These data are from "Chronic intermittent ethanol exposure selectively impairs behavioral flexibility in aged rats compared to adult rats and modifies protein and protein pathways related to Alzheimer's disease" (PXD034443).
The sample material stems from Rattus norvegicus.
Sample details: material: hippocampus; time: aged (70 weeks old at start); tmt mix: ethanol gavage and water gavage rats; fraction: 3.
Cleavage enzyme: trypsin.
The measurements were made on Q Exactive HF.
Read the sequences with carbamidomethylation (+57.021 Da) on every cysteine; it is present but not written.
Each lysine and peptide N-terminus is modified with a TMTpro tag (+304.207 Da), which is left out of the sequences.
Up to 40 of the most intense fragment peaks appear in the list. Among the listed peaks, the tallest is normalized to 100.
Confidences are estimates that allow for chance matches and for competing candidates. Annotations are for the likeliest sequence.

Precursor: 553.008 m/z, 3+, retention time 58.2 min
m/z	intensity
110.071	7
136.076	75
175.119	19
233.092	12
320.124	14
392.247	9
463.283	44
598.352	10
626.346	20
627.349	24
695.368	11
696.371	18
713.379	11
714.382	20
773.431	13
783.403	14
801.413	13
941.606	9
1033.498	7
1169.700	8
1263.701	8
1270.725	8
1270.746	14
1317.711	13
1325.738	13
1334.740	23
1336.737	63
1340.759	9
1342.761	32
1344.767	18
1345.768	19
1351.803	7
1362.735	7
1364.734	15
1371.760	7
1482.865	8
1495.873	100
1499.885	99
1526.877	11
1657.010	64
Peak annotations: 175.119 is y_1 +R, 773.431 is y_7, 941.606 is b_3 +FKG, 1169.700 is b_5 +PM, 1270.746 is b_6 +T, 1351.803 is b_7-H2O, 1657.010 is precursor
Proposed peptide: FKGPMTVLR
Match confidence: strong, 90%
Next best: none
PTMs: only the fixed ones; Chemical formula: C64[13C]14H131N15[15N]4O17S; Monoisotopic mass: 1656.0042 Da; From protein: Gamma-aminobutyric acid receptor subunit alpha-1 (Gabra1, P62813); Position in protein: 103-111; Organism: Rattus norvegicus; Observed mass: 1656.002 Da